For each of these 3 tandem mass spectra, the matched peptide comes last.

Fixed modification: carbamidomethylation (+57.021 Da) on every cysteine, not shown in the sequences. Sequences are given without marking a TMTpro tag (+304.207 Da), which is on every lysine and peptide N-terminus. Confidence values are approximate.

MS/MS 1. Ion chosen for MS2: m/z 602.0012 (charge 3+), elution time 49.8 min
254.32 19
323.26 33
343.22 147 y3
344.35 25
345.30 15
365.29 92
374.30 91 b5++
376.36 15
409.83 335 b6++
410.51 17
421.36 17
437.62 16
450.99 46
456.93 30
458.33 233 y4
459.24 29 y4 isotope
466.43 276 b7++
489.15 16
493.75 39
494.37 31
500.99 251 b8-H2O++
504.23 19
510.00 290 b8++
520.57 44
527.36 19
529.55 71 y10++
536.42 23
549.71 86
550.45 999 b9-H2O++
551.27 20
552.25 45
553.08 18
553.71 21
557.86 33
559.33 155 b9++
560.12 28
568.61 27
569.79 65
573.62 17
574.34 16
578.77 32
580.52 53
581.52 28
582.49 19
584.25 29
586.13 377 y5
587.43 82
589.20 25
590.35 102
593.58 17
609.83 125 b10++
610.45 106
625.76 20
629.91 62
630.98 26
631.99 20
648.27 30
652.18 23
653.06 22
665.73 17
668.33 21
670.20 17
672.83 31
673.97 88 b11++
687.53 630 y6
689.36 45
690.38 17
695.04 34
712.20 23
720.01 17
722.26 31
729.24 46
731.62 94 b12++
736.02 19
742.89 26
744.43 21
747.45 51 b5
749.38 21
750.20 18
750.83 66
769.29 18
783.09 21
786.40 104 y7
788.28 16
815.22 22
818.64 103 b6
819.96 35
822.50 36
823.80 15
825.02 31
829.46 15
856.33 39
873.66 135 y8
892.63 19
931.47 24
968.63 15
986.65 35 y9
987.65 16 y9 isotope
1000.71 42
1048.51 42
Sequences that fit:
1. AQGSVALSVTQDPAR (99%)
Explained intensity: 65%; From protein: 3-hydroxyanthranilate 3,4-dioxygenase (Haao, Q78JT3)

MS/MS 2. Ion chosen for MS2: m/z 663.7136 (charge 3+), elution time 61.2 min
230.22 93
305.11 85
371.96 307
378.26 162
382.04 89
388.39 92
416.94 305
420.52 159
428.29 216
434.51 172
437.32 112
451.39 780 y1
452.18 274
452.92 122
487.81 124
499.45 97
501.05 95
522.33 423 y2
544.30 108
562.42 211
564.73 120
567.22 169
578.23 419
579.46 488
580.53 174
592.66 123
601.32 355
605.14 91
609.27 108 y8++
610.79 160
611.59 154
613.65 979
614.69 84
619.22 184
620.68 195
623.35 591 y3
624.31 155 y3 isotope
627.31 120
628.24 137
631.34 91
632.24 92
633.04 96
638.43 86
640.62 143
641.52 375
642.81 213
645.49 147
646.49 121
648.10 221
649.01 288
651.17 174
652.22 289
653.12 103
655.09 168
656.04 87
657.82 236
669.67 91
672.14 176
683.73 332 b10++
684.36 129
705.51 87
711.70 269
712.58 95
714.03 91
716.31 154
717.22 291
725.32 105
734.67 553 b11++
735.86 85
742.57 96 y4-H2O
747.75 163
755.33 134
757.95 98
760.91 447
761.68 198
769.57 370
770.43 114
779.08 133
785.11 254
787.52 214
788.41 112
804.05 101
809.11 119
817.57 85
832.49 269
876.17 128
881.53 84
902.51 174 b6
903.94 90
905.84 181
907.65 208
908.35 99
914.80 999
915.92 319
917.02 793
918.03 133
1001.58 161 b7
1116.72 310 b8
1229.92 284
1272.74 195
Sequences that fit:
1. GNPTVEVDLHTAK (90%)
Explained intensity: 17%; From protein: Beta-enolase (Eno3, P21550)

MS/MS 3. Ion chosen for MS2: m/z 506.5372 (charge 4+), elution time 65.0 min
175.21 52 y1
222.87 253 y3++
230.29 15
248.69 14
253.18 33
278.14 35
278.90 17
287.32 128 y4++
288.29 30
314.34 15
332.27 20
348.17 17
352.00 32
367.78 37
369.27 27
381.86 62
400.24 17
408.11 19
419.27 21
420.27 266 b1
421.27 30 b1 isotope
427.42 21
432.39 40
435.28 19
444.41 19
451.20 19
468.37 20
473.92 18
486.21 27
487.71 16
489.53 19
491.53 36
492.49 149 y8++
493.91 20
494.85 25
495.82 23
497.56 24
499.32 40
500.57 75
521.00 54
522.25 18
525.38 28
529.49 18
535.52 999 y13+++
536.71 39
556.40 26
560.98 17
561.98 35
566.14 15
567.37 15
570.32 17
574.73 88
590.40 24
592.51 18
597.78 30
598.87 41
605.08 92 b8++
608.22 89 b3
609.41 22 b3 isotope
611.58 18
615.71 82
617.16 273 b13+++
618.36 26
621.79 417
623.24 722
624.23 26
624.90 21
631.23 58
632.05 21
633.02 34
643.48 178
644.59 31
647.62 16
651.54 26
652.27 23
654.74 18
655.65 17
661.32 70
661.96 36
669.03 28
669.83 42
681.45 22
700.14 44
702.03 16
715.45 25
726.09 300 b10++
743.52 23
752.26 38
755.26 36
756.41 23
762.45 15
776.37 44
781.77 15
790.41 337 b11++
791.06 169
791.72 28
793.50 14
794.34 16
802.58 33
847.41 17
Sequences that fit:
1. DTSLYRPALEELRR (95%)
Explained intensity: 44%; From protein: 26S proteasome non-ATPase regulatory subunit 2 (Psmd2, Q8VDM4)

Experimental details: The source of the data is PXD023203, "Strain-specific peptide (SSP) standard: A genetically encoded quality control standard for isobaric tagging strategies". The sample is from Mus musculus. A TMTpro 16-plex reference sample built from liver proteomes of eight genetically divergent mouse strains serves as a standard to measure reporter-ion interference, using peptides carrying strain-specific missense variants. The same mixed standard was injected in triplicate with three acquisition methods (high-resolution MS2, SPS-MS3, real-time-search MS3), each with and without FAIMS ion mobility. The proteins underwent trypsin digestion. Fragment spectra were generated by CID and measured on Orbitrap Eclipse. Fragment masses are of low resolution, good to about 0.5 m/z.